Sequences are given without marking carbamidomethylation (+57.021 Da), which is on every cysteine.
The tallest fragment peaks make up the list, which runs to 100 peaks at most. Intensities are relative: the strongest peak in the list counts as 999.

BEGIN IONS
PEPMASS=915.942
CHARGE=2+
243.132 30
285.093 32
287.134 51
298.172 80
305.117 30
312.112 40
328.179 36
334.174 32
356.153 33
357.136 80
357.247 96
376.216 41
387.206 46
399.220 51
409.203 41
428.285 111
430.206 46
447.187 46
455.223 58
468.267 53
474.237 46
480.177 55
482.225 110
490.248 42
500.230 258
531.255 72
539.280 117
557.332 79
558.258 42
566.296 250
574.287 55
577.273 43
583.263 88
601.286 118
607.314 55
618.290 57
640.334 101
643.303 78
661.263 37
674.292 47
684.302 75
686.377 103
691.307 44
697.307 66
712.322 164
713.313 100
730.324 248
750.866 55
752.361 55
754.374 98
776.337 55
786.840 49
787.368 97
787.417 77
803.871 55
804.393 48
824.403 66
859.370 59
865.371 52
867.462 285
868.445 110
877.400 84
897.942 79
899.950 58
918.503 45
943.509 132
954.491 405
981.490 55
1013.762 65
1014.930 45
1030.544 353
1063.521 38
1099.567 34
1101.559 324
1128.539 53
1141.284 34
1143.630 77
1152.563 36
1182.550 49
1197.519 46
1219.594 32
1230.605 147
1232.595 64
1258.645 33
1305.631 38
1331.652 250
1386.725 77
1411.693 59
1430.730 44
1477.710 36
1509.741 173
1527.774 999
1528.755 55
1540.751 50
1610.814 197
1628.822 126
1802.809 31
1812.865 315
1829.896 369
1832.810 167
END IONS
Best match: SDTPVTEFSLNTYQTK [99%]
Calculated monoisotopic mass: 1829.8683 Da; Backbone bonds with an ion: 12 of 15; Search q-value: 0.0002; Organism: Homo sapiens; Precursor neutral mass: 1829.869 Da; Specificity: one end was not made by the enzyme; Stretches of unproven order: S1-D2, Q14-K16
Ion assignments:
y3: 376.216
b5-H2O: 482.225
b5: 500.230
y4: 539.280
int(PVTEF): 574.287
b6: 601.286
y5: 640.334
b7-H2O: 712.322
b7: 730.324
y6: 754.374
y7: 867.462
b8: 877.400
y8: 954.491
y9: 1101.559
y10: 1230.605
y11: 1331.652
y12: 1430.730
y13-H2O: 1509.741
y13: 1527.774
y14-H2O: 1610.814
y14: 1628.822

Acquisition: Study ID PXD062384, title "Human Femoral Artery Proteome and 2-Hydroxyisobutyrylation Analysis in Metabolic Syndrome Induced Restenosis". The sample was obtained from Homo sapiens. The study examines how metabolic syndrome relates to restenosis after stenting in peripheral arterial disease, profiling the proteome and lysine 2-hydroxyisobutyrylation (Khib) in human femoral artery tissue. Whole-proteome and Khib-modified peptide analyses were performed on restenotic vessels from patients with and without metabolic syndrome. Proteins were proteolysed with trypsin. Measurements were performed with timsTOF Pro as the instrument. Charge deconvolution was applied to those fragments whose charge was readable.